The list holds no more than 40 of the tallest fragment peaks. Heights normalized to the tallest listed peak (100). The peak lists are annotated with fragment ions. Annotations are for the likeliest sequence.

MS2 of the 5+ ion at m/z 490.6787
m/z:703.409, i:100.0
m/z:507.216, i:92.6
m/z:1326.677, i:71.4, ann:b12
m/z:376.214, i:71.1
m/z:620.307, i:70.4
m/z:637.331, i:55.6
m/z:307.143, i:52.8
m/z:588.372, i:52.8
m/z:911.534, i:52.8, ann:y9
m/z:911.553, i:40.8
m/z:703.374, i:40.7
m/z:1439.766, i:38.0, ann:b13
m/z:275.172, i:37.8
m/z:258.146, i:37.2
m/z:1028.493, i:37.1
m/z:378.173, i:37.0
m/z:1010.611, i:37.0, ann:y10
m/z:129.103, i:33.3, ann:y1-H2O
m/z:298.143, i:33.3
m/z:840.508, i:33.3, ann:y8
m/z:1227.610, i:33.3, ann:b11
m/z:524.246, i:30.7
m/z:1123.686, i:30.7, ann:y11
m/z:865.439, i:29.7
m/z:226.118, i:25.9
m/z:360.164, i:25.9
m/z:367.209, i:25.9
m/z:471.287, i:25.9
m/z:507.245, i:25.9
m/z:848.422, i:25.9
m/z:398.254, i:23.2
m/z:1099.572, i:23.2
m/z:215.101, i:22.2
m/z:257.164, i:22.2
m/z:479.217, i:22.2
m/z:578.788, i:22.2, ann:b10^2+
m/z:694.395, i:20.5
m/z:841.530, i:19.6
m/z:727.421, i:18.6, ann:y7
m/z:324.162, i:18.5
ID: KAPAEPQRYDAVLVAIGRVPNGK - 0.90
Calculated monoisotopic mass: 2448.3601 Da; Matched intensity: 24%; Bond coverage: 7 of 22; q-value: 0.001; Protein match: Dihydrolipoyl dehydrogenase (lpdA, P0A9P2); Organism: Escherichia coli; Order not fixed by the main ion series: K1-D10, G17-K23

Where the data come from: Enzyme used for proteolysis: trypsin. The instrument in this experiment was TripleTOF 5600.